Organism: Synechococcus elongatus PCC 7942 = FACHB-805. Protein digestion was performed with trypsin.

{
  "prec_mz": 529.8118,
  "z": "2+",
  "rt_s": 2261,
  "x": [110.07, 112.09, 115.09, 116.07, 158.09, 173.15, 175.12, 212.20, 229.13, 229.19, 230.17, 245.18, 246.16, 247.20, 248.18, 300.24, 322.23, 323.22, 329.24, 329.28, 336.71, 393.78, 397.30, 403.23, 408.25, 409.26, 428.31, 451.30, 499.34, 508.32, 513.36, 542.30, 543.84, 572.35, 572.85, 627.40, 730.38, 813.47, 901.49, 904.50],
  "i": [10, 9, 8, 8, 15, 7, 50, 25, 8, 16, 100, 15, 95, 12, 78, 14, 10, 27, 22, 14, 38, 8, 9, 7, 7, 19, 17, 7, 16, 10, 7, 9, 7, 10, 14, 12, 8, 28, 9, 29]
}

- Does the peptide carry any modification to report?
  Yes. To be listed: a TMT 6/10/11-plex tag on the N-terminus.

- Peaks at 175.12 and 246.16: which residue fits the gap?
  The spacing of 71.04 matches alanine (A), whose residue mass is 71.04.

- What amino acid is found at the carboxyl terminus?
  That is arginine (R).

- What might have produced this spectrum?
  [TMT6plex]-VVAQADAR [0.99]

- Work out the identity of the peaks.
  112.09: imm(R-NH3), 158.09: y1-NH3, 175.12: y1, 229.13: y2-NH3, 230.17: cleaved tag, 246.16: y2, 329.24: b1, 428.31: b2, 499.34: b3, 627.40: b4, 730.38: y7, 813.47: b6

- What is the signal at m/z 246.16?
  The peak at m/z 246.16 is assigned to y2, which represents the last 2 residues (AR), charge 1+.

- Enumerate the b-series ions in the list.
  b1, b2, b3, b4 and b6.